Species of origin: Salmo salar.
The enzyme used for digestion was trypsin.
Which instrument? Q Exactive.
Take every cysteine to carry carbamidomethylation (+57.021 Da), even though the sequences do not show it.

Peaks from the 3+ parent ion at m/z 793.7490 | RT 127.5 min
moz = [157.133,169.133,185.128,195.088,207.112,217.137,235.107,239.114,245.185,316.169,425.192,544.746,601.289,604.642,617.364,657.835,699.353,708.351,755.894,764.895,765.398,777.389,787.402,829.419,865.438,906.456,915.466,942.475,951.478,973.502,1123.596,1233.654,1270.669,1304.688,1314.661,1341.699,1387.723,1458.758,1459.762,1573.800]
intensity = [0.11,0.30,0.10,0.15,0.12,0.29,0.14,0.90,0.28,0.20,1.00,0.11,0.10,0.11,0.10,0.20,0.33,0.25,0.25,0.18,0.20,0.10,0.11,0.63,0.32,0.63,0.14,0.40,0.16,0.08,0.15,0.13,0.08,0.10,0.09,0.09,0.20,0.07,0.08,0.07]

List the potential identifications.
{"THWPVSENHLLTLEATAYALL": 0.99}

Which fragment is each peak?
157.133 internal AL-CO; 185.128 internal AL; 207.112 internal AY-CO; 235.107 internal AY; 239.114 b2+; 245.185 y2+; 425.192 b3+; 544.746 b9++; 601.289 b10++; 657.835 b11++; 699.353 b12-H2O++; 708.351 b6+; 755.894 b13-H2O++; 764.895 b13++; 765.398 b13++ 13C; 829.419 b14++; 906.456 b16-H2O++; 915.466 b16++; 942.475 b17-NH3++; 1314.661 b11+

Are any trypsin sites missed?
No missed cleavages.

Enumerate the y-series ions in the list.
y2.

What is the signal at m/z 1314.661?
That's b11+ at m/z 1314.661, in other words the first 11 residues (THWPVSENHLL), charge 1+.